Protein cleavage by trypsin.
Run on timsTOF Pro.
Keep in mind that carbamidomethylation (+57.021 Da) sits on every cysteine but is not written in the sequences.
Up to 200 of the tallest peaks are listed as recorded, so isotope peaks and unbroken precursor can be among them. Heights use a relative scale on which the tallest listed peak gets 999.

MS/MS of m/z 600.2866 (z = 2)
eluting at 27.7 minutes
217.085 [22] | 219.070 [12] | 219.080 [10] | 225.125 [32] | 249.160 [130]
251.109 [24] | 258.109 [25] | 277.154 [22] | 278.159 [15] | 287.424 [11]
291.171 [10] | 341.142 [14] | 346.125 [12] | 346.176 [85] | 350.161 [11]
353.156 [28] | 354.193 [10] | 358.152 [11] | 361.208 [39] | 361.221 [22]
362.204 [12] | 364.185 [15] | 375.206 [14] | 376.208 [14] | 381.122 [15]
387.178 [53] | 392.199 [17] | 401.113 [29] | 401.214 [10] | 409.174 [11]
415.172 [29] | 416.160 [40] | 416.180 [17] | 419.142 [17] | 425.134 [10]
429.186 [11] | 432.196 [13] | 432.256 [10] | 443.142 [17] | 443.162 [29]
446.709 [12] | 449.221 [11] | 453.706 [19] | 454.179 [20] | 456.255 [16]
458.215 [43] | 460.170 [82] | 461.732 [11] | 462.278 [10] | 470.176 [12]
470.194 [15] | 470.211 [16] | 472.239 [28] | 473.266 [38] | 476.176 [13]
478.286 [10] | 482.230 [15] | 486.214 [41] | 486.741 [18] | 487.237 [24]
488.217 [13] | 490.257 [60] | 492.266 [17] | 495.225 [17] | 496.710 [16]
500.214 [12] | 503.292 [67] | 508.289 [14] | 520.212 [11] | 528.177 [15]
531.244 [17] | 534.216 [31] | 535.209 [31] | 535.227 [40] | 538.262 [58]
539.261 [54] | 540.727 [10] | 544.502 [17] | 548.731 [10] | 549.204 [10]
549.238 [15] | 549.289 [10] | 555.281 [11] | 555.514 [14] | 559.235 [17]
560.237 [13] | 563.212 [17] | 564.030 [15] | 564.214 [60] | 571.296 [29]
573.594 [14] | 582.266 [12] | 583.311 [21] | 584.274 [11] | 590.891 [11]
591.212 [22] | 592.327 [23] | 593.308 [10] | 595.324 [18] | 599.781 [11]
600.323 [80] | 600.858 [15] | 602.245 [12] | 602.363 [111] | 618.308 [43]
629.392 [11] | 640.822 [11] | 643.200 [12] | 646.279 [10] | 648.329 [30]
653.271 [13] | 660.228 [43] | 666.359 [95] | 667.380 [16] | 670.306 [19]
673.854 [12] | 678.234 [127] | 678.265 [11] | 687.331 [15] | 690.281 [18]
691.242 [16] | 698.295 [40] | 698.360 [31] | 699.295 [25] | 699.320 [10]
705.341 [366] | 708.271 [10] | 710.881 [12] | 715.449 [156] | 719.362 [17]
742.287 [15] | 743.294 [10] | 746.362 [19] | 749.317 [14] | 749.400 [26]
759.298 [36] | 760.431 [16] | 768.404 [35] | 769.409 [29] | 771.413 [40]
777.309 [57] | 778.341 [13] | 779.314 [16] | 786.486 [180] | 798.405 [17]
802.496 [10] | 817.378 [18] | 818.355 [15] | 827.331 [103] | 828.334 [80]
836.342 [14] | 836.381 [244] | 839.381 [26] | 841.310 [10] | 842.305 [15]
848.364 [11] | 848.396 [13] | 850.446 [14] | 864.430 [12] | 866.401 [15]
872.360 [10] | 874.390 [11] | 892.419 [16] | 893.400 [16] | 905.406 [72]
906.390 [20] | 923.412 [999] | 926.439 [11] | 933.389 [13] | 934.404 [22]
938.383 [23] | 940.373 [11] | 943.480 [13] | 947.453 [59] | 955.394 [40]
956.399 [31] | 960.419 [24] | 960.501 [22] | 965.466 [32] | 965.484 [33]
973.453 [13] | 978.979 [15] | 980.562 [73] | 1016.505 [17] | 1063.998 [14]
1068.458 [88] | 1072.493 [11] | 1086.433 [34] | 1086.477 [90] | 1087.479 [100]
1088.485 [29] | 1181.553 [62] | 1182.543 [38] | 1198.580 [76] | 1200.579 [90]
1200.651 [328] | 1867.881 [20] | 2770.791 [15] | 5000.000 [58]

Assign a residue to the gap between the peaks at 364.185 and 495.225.
It works out to 131.040, which fits methionine (M) (residue mass 131.040).

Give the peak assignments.
a2 249.160
b2 277.154
b3-18 346.176
y3 361.208
b3 364.185
internal SQED 460.170
y4-18 472.239
b4 495.225
y9-17^2+ 535.227
y5 618.308
y6-18 687.331
y6 705.341
y7 836.381
y8-18 905.406
y8-17 906.390
y8 923.412
y9-18 1068.458
y9 1086.477
y9 isotope 1087.479
y9 2nd isotope 1088.485

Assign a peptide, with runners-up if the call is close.
LYSMSQEDVK
Posterior probability: 0.99
Probable second peptide in the scan: GYGHALVAGISR/2 at m/z 600.83, with b4 415.172, y4 432.256, y5 503.292, y6 602.363, b7 698.360, y7 715.449, y8 786.486, y10 980.562